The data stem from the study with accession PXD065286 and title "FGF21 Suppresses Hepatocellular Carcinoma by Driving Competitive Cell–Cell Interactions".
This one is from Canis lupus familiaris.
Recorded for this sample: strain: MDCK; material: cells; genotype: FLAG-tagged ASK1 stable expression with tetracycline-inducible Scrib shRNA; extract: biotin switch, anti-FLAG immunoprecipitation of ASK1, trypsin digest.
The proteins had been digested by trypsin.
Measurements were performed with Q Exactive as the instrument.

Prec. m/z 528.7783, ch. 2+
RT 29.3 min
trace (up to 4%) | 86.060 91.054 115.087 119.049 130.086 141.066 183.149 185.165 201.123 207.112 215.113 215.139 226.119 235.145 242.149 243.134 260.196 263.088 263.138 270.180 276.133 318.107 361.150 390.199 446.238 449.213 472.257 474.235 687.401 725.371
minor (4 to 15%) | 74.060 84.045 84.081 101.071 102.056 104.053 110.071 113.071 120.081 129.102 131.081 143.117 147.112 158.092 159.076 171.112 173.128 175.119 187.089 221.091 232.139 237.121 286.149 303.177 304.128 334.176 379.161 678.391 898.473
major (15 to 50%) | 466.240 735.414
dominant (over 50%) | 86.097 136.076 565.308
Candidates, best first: {"GTYGIVYAGR": "99%"}
Explained intensity: 75% | Bond coverage: 8 of 9 | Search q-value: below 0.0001 | Order not shown by the fragments: G1-T2
Peak annotations: 74.060 -> imm. T | 86.097 -> imm. L/I | 131.081 -> a2 | 136.076 -> imm. Y | 141.066 -> b2-H2O | 143.117 -> internal GI-CO | 158.092 -> y1-NH3 | 159.076 -> b2 | 171.112 -> internal GI | 175.119 -> y1 | 215.113 -> y2-NH3 | 221.091 -> internal YG | 232.139 -> y2 | 235.145 -> internal VY-CO | 263.138 -> internal VY | 270.180 -> internal GIV | 286.149 -> y3-NH3 | 303.177 -> y3 | 304.128 -> b3-H2O | 334.176 -> internal YGI | 361.150 -> b4-H2O | 379.161 -> b4 | 449.213 -> y4-NH3 | 466.240 -> y4 | 474.235 -> b5-H2O | 565.308 -> y5 | 678.391 -> y6 | 735.414 -> y7 | 898.473 -> y8